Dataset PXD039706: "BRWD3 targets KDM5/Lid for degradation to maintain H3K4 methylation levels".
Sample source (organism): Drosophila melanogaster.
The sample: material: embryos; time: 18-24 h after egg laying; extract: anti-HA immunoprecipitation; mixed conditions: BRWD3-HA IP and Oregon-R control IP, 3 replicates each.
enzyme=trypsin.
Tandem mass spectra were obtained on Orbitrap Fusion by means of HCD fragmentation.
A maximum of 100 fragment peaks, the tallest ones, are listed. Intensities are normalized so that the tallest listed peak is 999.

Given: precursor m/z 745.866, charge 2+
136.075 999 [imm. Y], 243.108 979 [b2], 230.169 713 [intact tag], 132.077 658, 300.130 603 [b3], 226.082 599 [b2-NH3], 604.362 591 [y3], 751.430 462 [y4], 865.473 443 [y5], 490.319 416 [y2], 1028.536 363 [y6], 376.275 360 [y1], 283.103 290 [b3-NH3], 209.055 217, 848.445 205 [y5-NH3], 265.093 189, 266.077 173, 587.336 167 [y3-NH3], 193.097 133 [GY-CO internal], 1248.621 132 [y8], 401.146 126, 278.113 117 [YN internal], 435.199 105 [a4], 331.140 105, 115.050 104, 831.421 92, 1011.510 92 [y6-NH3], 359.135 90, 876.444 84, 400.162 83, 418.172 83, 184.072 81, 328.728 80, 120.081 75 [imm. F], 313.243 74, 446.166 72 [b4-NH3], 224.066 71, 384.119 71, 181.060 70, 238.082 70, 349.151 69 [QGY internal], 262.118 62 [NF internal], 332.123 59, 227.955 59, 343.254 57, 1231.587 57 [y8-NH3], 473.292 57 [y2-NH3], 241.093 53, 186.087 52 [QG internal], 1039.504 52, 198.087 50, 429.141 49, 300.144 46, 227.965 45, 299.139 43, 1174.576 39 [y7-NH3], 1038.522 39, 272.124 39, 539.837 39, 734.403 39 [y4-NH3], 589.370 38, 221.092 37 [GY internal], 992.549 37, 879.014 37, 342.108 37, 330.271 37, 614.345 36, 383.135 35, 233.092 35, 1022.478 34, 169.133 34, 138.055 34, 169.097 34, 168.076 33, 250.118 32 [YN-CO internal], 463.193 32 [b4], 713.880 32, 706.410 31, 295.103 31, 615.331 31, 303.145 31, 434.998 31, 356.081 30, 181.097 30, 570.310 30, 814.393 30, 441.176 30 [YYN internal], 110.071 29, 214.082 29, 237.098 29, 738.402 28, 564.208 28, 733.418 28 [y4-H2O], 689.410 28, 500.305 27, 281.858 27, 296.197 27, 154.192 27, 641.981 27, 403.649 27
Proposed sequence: NQGYYNFNNK[TMT6plex] (prob. 99%)
Mods: a TMT 6/10/11-plex tag on K10 | Bond coverage: 8 of 9 | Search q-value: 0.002 | Taxon: Drosophila melanogaster | Observed mass: 1489.717 Da | Order not fixed by the main ion series: N1-Q2